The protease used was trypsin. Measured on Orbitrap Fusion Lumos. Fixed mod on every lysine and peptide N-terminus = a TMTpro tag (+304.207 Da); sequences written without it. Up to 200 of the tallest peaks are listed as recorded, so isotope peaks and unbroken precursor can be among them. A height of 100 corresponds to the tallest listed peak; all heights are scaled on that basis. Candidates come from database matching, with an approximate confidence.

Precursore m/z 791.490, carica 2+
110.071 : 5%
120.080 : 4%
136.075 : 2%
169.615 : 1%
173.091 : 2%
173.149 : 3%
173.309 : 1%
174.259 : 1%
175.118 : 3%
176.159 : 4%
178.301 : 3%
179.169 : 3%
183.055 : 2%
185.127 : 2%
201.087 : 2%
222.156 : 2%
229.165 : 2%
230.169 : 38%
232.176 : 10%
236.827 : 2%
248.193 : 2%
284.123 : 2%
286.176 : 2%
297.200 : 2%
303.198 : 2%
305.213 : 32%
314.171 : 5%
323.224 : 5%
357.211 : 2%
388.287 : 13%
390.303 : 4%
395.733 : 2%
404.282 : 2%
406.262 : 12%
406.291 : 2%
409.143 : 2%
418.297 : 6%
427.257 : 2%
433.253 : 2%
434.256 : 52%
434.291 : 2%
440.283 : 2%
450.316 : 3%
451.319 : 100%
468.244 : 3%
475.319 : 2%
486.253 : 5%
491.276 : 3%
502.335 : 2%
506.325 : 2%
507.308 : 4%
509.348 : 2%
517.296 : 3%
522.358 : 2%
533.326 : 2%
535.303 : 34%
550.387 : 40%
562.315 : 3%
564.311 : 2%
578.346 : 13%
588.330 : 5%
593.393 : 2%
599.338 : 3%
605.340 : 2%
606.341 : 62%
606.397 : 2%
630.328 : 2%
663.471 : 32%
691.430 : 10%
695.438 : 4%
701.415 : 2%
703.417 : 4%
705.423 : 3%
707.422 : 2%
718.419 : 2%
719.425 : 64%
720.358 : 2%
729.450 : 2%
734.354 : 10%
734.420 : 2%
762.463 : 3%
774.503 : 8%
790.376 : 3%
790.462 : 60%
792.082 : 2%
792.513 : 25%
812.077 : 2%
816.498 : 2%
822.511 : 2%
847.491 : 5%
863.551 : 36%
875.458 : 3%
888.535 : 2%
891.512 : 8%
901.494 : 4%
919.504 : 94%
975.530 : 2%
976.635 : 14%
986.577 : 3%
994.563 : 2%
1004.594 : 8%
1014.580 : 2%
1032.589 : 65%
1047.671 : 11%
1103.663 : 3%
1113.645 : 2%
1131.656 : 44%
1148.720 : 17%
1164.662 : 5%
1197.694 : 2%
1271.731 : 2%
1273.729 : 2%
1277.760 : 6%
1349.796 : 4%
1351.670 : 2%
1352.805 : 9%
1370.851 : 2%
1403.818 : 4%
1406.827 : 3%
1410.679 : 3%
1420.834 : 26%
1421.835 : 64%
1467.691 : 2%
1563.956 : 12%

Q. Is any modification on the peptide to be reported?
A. Yes. Reportable: deamidation on Q1.

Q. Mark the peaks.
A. 451.319 -> y1+ | 550.387 -> y2+ | 663.471 -> y3+ | 863.551 -> y5+ | 976.635 -> y6+ | 1047.671 -> y7+ | 1148.720 -> y8+ | 434.256 -> b1+ | 535.303 -> b2+ | 606.341 -> b3+ | 719.425 -> b4+ | 919.504 -> b6+ | 1032.589 -> b7+ | 1131.656 -> b8+ | 434.291 -> y1-NH3+ | 774.503 -> y4-H2O+ | 517.296 -> b2-H2O+ | 588.330 -> b3-H2O+ | 701.415 -> b4-H2O+ | 901.494 -> b6-H2O+ | 1014.580 -> b7-H2O+ | 1113.645 -> b8-H2O+ | 406.262 -> a1+ | 507.308 -> a2+ | 578.346 -> a3+ | 691.430 -> a4+ | 891.512 -> a6+ | 1004.594 -> a7+ | 1103.663 -> a8+ | 173.091 -> internal TA | 185.127 -> internal AL | 201.087 -> internal AE | 286.176 -> internal TAL | 314.171 -> internal LAE | 357.211 -> internal TALA | 427.257 -> internal LAEL | 305.213 -> cleaved tag

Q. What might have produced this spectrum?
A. Q[Deamidated]TALAELVK [99%]

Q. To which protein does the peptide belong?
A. Albumin (Alb, P07724), residues 550 to 558.

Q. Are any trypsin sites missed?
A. None were missed.

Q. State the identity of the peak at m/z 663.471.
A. The ion observed at m/z 663.471 is y3+. It represents the last 3 residues (LVK), charge 1+.

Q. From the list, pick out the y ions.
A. y1, y2, y3, y5, y6, y7 and y8.